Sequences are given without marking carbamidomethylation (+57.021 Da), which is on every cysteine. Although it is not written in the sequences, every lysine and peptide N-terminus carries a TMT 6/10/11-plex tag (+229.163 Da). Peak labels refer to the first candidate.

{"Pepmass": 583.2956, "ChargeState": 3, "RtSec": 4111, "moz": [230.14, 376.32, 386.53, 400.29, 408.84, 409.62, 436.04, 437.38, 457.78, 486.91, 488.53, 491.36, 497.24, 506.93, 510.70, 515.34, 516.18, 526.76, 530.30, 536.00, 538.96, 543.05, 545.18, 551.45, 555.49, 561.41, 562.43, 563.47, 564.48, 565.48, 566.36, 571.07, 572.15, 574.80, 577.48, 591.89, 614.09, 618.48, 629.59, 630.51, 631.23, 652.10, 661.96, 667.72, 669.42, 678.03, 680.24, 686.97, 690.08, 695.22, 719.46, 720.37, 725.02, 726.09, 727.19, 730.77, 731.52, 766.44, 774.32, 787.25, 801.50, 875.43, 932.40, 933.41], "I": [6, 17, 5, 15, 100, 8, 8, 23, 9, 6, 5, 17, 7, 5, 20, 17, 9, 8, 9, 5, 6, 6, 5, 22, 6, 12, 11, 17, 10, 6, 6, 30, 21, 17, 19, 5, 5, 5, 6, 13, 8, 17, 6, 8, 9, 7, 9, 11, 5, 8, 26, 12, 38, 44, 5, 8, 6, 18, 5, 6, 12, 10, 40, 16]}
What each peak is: y5 2+ at 408.84; b6 at 932.40; y4 at 719.46; y6 2+ at 437.38; parent-H2O 3+ at 577.48; y1 at 376.32; y2 at 491.36; b7 2+ at 515.34; b6 iso1 at 933.41; y4 iso1 at 720.37; b10 2+ at 686.97; b5 at 875.43; b6-H2O 2+ at 457.78; b4 at 774.32
Interpretation: WQDDTGPPMDK
Estimated confidence: 0.99
Formula: C71[13C]8H120N16[15N]2O24S
Precursor mass error: -0.2 ppm
Share of listed intensity explained: 37%
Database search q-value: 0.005
Protein: Inactive rhomboid protein 2 (RHBDF2, Q6PJF5)
Neutral mass: 1746.865 Da
Residues the ladder does not order: W1-D4, P8-M9

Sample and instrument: The sample is from Homo sapiens. Conditions of this sample: fraction: 18. The peptides result from digestion with trypsin. Spectra were recorded on Orbitrap Fusion Lumos using CID fragmentation. The fragment scans are low resolution (about ±0.5 m/z).